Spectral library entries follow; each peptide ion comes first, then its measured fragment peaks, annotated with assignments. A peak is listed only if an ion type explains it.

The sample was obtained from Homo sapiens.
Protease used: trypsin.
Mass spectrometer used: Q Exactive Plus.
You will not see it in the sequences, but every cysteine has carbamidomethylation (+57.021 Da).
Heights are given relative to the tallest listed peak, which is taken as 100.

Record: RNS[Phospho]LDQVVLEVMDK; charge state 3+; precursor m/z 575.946
m/z 130.085 intensidad 5 "y1-NH3"
m/z 147.112 intensidad 21 "y1"
m/z 201.122 intensidad 6 "internal-LD-CO"
m/z 229.118 intensidad 6 "internal-LD"
m/z 243.133 intensidad 26 "internal-LE"
m/z 247.071 intensidad 5 "internal-MD"
m/z 262.139 intensidad 36 "y2"
m/z 271.150 intensidad 32 "b2"
m/z 284.643 intensidad 7 "b5-H3PO4²⁺"
m/z 342.201 intensidad 30 "internal-VLE"
m/z 393.179 intensidad 48 "y3"
m/z 453.254 intensidad 38 "b4-H3PO4"
m/z 492.246 intensidad 39 "y4"
m/z 568.284 intensidad 46 "b5-H3PO4"
m/z 621.288 intensidad 58 "y5"
m/z 666.258 intensidad 47 "b5"
m/z 696.344 intensidad 55 "b6-H3PO4"
m/z 734.369 intensidad 100 "y6"
m/z 794.318 intensidad 90 "b6"
m/z 833.441 intensidad 73 "y7"
m/z 893.380 intensidad 66 "b7"
Match probability: 0.99

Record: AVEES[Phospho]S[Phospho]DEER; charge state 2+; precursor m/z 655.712
m/z 143.118 intensidad 100 "a2"
m/z 171.112 intensidad 48 "b2"
m/z 175.118 intensidad 18 "y1"
m/z 286.150 intensidad 6 "y2-H2O"
m/z 300.154 intensidad 6 "b3"
m/z 304.161 intensidad 25 "y2"
m/z 415.192 intensidad 8 "y3-H2O"
m/z 433.203 intensidad 24 "y3"
m/z 548.230 intensidad 10 "y4"
Match probability: 0.99

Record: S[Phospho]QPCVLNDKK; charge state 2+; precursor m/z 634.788
m/z 129.102 intensidad 47 "y1-H2O"
m/z 147.112 intensidad 22 "y1"
m/z 198.087 intensidad 34 "b2-H3PO4"
m/z 257.197 intensidad 5 "y2-H2O"
m/z 275.206 intensidad 31 "y2"
m/z 295.139 intensidad 30 "b3-H3PO4"
m/z 296.066 intensidad 5 "b2"
m/z 357.159 intensidad 18 "internal-PCV"
m/z 487.261 intensidad 79 "y8²⁺"
m/z 504.278 intensidad 9 "y4"
m/z 585.800 intensidad 48 "precursor-H3PO4²⁺"
m/z 617.362 intensidad 17 "y5"
m/z 699.312 intensidad 29 "internal-PCVLND"
m/z 716.427 intensidad 12 "y6"
m/z 876.469 intensidad 38 "y7"
m/z 973.513 intensidad 100 "y8"
Match probability: 0.99

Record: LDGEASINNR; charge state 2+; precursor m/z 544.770
m/z 141.065 intensidad 1 "internal-AS-H2O"
m/z 145.060 intensidad 2 "internal-DG-CO"
m/z 159.076 intensidad 6 "internal-AS"
m/z 173.055 intensidad 2 "internal-DG"
m/z 175.118 intensidad 14 "y1"
m/z 187.071 intensidad 11 "internal-GE"
m/z 201.123 intensidad 25 "a2"
m/z 229.117 intensidad 26 "b2"
m/z 258.107 intensidad 5 "internal-GEA"
m/z 272.134 intensidad 3 "y2-NH3"
m/z 284.086 intensidad 3 "internal-DGE-H2O"
m/z 286.138 intensidad 14 "b3"
m/z 289.161 intensidad 4 "y2"
m/z 302.097 intensidad 9 "internal-DGE"
m/z 373.133 intensidad 2 "internal-DGEA"
m/z 386.177 intensidad 8 "y3-NH3"
m/z 403.204 intensidad 17 "y3"
m/z 516.287 intensidad 22 "y4"
m/z 603.319 intensidad 66 "y5"
m/z 656.342 intensidad 8 "y6-H2O"
m/z 674.356 intensidad 100 "y6"
m/z 803.396 intensidad 12 "y7"
m/z 860.419 intensidad 85 "y8"
m/z 975.447 intensidad 49 "y9"
Match probability: 0.99

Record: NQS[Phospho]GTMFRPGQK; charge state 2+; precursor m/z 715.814
m/z 129.102 intensidad 20 "y1-H2O"
m/z 130.084 intensidad 5 "y1-NH3"
m/z 147.112 intensidad 6 "y1"
m/z 226.081 intensidad 22 "b2-NH3"
m/z 243.108 intensidad 16 "b2"
m/z 312.129 intensidad 36 "b3-H3PO4"
m/z 410.107 intensidad 3 "b3"
m/z 429.245 intensidad 35 "y4"
m/z 432.226 intensidad 4 "y7²⁺"
m/z 545.776 intensidad 50 "y10-H3PO4²⁺"
m/z 585.347 intensidad 19 "y5"
m/z 666.826 intensidad 58 "precursor-H3PO4²⁺"
m/z 732.411 intensidad 26 "y6"
m/z 863.452 intensidad 27 "y7"
m/z 904.407 intensidad 10 "b8-H3PO4"
m/z 1003.507 intensidad 11 "y9-H2O"
m/z 1021.521 intensidad 100 "y9"
m/z 1090.542 intensidad 55 "y10-H3PO4"
Match probability: 0.99

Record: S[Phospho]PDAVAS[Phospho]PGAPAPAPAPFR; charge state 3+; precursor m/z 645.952
m/z 120.081 intensidad 3 "imm F"
m/z 141.102 intensidad 39 "internal-AP-CO"
m/z 155.081 intensidad 3 "internal-PG"
m/z 167.081 intensidad 3 "b2-H3PO4"
m/z 169.097 intensidad 44 "internal-AP"
m/z 175.119 intensidad 12 "y1"
m/z 242.149 intensidad 5 "internal-AVA"
m/z 266.150 intensidad 3 "internal-PAP"
m/z 282.107 intensidad 4 "b3-H3PO4"
m/z 294.168 intensidad 26 "y5²⁺"
m/z 337.186 intensidad 5 "internal-APAP"
m/z 353.143 intensidad 3 "b4-H3PO4"
m/z 378.213 intensidad 23 "y7²⁺"
m/z 402.213 intensidad 5 "y3-NH3"
m/z 419.238 intensidad 17 "y3"
m/z 451.122 intensidad 5 "b4"
m/z 490.277 intensidad 4 "y4"
m/z 587.330 intensidad 93 "y5"
m/z 658.367 intensidad 12 "y6"
m/z 755.418 intensidad 100 "y7"
m/z 923.501 intensidad 35 "y9"
Match probability: 0.99